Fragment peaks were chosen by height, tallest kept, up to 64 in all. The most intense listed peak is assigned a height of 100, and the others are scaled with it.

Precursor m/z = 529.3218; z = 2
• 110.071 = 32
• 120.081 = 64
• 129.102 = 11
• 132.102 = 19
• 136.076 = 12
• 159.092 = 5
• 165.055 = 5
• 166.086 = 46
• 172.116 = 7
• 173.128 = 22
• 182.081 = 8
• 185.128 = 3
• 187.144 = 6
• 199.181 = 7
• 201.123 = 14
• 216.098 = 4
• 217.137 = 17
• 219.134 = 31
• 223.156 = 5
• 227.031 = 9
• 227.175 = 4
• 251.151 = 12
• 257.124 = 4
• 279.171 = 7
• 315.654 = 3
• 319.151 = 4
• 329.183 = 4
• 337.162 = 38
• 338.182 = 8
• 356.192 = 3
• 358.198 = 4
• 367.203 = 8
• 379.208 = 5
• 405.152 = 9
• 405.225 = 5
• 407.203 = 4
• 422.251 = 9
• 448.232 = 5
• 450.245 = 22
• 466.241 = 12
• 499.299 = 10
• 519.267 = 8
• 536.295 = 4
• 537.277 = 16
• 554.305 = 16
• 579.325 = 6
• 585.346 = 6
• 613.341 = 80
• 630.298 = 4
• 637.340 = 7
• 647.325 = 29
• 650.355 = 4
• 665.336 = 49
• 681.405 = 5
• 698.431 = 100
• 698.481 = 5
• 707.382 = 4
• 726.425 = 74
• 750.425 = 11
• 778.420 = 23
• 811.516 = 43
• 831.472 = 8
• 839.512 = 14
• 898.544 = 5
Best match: RQTLNLISL (confidence 0.60); alternatively KREAQLLSL (confidence 0.35)
Identified fragments for the leading candidate:
y1: 132.102
y2-H2O: 201.123
y2: 219.134
int TLN: 329.183
b4: 499.299
a5: 585.346
b5: 613.341
a6: 698.431
b6: 726.425
a7: 811.516
b7: 839.512

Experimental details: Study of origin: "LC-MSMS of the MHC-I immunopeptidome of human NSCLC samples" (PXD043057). The sample under study is from Homo sapiens. Experimental condition: material: lung tumor tissue; clinical group: non-small cell lung carcinoma; extract: MHC class I immunoprecipitation (W6/32), eluted peptides. Enzyme: none (no digestion step). Acquired on orbitrap.